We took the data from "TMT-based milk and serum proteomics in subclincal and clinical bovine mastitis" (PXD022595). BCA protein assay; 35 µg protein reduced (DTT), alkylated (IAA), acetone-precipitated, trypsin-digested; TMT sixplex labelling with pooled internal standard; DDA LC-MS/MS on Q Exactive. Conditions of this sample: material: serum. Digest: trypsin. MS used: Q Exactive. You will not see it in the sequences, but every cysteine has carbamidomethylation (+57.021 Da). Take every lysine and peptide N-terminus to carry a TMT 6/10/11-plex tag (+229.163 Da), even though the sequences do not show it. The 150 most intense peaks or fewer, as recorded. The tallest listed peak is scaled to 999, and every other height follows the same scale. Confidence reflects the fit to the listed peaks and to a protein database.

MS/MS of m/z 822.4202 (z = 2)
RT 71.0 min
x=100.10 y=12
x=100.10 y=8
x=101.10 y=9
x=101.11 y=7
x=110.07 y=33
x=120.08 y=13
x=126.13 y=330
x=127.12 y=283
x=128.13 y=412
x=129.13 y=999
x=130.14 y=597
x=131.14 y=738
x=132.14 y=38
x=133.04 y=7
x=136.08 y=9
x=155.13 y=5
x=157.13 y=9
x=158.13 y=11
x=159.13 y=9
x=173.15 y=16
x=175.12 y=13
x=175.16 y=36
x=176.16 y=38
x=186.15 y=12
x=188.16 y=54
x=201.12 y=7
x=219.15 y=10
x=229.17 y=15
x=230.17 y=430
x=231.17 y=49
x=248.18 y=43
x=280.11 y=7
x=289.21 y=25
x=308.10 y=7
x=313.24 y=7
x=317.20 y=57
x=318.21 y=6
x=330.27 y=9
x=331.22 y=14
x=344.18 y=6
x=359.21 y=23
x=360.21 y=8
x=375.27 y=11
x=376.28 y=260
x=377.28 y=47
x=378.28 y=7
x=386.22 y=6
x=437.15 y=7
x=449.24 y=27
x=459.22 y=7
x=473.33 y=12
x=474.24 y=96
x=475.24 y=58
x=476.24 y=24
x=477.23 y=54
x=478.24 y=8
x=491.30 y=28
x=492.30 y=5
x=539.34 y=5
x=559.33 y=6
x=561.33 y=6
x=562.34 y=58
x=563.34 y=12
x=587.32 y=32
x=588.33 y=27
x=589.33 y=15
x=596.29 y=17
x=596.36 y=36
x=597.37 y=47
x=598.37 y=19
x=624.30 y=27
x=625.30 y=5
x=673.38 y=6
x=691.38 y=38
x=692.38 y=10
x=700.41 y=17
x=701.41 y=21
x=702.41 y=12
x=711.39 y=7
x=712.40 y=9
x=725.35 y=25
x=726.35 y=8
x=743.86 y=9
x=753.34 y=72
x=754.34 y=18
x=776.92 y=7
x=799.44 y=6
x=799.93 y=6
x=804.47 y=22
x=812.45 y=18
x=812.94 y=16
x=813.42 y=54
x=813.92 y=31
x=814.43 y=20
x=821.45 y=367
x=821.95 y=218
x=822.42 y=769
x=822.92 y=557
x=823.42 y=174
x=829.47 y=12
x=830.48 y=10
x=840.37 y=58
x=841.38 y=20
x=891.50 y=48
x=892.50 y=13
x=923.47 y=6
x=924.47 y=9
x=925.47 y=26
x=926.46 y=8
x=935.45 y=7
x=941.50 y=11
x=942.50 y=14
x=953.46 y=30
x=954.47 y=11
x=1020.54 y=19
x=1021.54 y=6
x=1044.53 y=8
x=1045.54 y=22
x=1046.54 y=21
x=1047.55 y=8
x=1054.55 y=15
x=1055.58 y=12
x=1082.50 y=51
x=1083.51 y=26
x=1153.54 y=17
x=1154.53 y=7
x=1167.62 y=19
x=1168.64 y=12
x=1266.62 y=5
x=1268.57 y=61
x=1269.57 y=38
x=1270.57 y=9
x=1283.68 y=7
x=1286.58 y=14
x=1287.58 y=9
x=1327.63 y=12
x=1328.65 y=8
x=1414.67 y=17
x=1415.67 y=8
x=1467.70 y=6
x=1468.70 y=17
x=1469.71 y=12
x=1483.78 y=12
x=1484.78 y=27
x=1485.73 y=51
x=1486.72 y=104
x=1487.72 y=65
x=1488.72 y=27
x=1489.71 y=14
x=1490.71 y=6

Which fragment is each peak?
376.28 = y1+ +K, 491.30 = y2+ +D, 562.34 = y3+ +A, 691.38 = y4+ +E, 804.47 = y5+ +L, 891.50 = y6+ +S, 1020.54 = y7+ +E, 1327.63 = y9+ +CF, 317.20 = b1+ +S, 477.23 = b2+ +C, 624.30 = b3+ +F, 753.34 = b4+ +E, 840.37 = b5+ +S, 953.46 = b6+ +L, 1082.50 = b7+ +E, 1153.54 = b8+ +A, 1268.57 = b9+ +D, 459.22 = b2-H2O+, 935.45 = b6-H2O+, 289.21 = a1+, 449.24 = a2+, 725.35 = a4+, 925.47 = a6+, 822.42 = parent++, 437.15 = internal CFE, 120.08 = immonium F, 133.04 = immonium C(cam), 230.17 = tag ion, 126.13 = reporter ion, 127.12 = reporter ion, 128.13 = reporter ion, 129.13 = reporter ion, 130.14 = reporter ion, 131.14 = reporter ion, 132.14 = reporter ion isotope, 231.17 = tag ion isotope, 318.21 = b1+ isotope, 377.28 = y1+ isotope, 378.28 = y1+ 2nd isotope, 478.24 = b2+ isotope, 492.30 = y2+ isotope, 563.34 = y3+ isotope, 625.30 = b3+ isotope, 692.38 = y4+ isotope, 726.35 = a4+ isotope, 754.34 = b4+ isotope, 822.92 = parent++ isotope, 823.42 = parent++ 2nd isotope, 841.38 = b5+ isotope, 892.50 = y6+ isotope, 926.46 = a6+ isotope, 954.47 = b6+ isotope, 1021.54 = y7+ isotope, 1083.51 = b7+ isotope, 1269.57 = b9+ isotope, 1270.57 = b9+ 2nd isotope

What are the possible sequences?
SCFESLEADK
Reliability: almost certain, 99%

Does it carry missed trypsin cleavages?
Missed sites: 0.